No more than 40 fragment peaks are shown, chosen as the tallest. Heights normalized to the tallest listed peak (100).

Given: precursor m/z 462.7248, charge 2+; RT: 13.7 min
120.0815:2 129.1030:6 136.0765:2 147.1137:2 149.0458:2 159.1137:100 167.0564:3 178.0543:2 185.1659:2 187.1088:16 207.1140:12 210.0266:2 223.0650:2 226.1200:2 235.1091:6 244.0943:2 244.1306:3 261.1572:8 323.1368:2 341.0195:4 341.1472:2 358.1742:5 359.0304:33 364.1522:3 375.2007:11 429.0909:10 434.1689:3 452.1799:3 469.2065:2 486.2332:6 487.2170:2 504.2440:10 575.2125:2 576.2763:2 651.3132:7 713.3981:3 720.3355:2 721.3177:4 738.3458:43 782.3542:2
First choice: SVSFENNK - 0.99
Chemical formula: C39H61N11O15
Theoretical neutral mass: 923.4349 Da
Share of listed intensity explained: 75%
Backbone bonds with an ion: 6 of 7
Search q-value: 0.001
Residues whose order the peaks leave open: S1-V2
Peak annotations:
120.0815 2 immonium F
129.1030 6 y1-H2O
136.0765 2 unassigned
147.1137 2 y1
149.0458 2 unassigned
159.1137 100 a2
167.0564 3 unassigned
178.0543 2 unassigned
185.1659 2 unassigned
187.1088 16 b2
207.1140 12 internal-SF-CO
210.0266 2 unassigned
223.0650 2 unassigned
226.1200 2 unassigned
235.1091 6 internal-SF
244.0943 2 internal-EN
244.1306 3 y2-NH3
261.1572 8 y2
323.1368 2 unassigned
341.0195 4 unassigned
341.1472 2 unassigned
358.1742 5 y3-NH3
359.0304 33 unassigned
364.1522 3 internal-SFE
375.2007 11 y3
429.0909 10 unassigned
434.1689 3 unassigned
452.1799 3 unassigned
469.2065 2 unassigned
486.2332 6 y4-H2O
487.2170 2 y4-NH3
504.2440 10 y4
575.2125 2 unassigned
576.2763 2 unassigned
651.3132 7 y5
713.3981 3 unassigned
720.3355 2 y6-H2O
721.3177 4 y6-NH3
738.3458 43 y6
782.3542 2 unassigned

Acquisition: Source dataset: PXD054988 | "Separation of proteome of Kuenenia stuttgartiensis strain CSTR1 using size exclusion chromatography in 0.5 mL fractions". Source organism: Candidatus Kuenenia stuttgartensis. Recorded for this sample: run type: fraction series; strain: CSTR1; material: cell extract; extract: size exclusion fraction F17 (0.5 mL); fraction: F17. Digestion of the proteins employed trypsin. Instrument and fragmentation method: Orbitrap Fusion, HCD.